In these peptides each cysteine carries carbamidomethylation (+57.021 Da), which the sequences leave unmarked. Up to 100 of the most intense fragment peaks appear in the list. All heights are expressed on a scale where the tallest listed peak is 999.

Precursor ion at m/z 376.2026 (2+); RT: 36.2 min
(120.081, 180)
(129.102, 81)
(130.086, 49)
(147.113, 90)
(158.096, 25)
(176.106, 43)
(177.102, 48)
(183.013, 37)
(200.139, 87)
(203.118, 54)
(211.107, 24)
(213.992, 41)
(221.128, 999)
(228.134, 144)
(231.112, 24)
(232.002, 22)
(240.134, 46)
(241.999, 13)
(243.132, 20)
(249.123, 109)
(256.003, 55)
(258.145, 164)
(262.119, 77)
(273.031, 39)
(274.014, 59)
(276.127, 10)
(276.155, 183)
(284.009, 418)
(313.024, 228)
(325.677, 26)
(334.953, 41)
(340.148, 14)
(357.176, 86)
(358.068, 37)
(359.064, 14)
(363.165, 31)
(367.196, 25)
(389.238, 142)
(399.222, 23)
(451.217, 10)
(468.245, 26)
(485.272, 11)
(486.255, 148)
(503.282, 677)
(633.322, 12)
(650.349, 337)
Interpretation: TFNLEK, probability 99%
Chemical formula: C34H54N8O11
Precursor error: -0.7 ppm
Intensity explained: 74%
Protein: Non-POU domain-containing octamer-binding protein (NONO, Q15233)
Species: Homo sapiens
Assignments: 120.081 [F immonium] | 129.102 [y1-H2O] | 130.086 [y1-NH3] | 147.113 [y1] | 200.139 [int. NL-CO] | 221.128 [a2] | 228.134 [int. NL] | 231.112 [b2-H2O] | 243.132 [int. LE] | 249.123 [b2] | 258.145 [y2-H2O] | 262.119 [int. FN] | 276.155 [y2] | 325.677 [y5^2] | 357.176 [int. NLE] | 363.165 [b3] | 367.196 [prec-H2O^2] | 389.238 [y3] | 485.272 [y4-H2O] | 486.255 [y4-NH3] | 503.282 [y4] | 633.322 [y5-NH3] | 650.349 [y5]

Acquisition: Species: Homo sapiens. The digest was prepared with trypsin. How were the ions fragmented? By HCD.